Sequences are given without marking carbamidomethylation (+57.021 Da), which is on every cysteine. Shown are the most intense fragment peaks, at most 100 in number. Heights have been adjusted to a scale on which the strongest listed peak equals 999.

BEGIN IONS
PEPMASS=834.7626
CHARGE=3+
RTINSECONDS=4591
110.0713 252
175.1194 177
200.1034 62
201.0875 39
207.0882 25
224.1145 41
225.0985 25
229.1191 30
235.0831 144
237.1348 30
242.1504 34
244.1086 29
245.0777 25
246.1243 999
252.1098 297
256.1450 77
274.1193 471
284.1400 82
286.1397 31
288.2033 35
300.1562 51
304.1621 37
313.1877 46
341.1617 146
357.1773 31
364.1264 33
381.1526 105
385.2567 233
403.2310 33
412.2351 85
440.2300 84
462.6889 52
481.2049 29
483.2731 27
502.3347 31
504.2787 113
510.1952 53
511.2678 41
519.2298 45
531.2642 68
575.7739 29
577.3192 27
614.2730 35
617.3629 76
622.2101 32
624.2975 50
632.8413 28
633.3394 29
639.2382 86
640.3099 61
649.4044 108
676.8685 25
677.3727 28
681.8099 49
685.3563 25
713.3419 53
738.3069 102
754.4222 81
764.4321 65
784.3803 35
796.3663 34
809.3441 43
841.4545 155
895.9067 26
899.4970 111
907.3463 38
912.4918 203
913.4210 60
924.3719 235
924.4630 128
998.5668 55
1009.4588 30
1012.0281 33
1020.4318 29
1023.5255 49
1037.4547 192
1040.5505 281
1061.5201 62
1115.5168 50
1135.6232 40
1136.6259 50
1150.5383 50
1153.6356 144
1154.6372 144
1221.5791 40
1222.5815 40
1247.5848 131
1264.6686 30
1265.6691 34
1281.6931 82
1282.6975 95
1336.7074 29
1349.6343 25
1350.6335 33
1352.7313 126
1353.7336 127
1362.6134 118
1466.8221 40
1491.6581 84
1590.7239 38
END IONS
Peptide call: NHEEEVADLLAQIQASHITVER 99%
Mods: none
Formula: C106H172N32O38
Mass error: +6.0 ppm
Intensity explained: 53%
Protein's organism: Homo sapiens
Ion assignments:
- b2, 252.1098
- y9, 1040.5505
- H immonium, 110.0713
- b8, 924.3719
- y8, 912.4918
- b9, 1037.4547
- y1, 175.1194
- y7, 841.4545
- y10 isotope, 1154.6372
- y10, 1153.6356
- b2-NH3, 235.0831
- y12 isotope, 1353.7336
- y12, 1352.7313
- y4, 504.2787
- b3, 381.1526
- b6, 738.3069
- y11 isotope, 1282.6975
- b5, 639.2382
- y11, 1281.6931
- y6, 754.4222
- y5, 617.3629
- int. AQ, 200.1034
- b4, 510.1952
- b8++, 462.6889
- int. EVA, 300.1562
- y10-H2O isotope, 1136.6259
- b10, 1150.5383
- y9-NH3, 1023.5255
- int. LAQ, 313.1877
- b9++, 519.2298
- b7, 809.3441
- a2, 224.1145
- b11 isotope, 1222.5815
- b11, 1221.5791
- y10-H2O, 1135.6232
- b8-NH3, 907.3463
- y2, 304.1621
- y11-NH3 isotope, 1265.6691
- int. QI, 242.1504
- y3, 403.2310
- b3-NH3, 364.1264
- b12 isotope, 1350.6335
- b5-NH3, 622.2101
- int. VAD, 286.1397
- int. EV, 229.1191
- y11-NH3, 1264.6686
- a9, 1009.4588
- y11-NH3++ isotope, 633.3394
- b9-NH3, 1020.4318
- b10++, 575.7739
- y12++ isotope, 677.3727
- y11-NH3++, 632.8413
- y10++, 577.3192
- y12++, 676.8685
- int. SH, 225.0985
- b12, 1349.6343
- int. SH-H2O, 207.0882
Apparently also in the isolation window: EDVHSQVICEVAHVTLQGDPLR/3 at m/z 834.76, with b2 245.0777, y2 288.2033, y3 385.2567, b4 481.2049, y8 899.4970, y9 998.5668

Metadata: The sample under study is from Homo sapiens. Experimental condition: clinical group: histologically normal; time: adult; material: frontal cortex; extract: basic reversed-phase peptide fractionation; method: basic reversed-phase fractionation, LTQ Orbitrap Elite; fraction: 12. Dissociation method: HCD.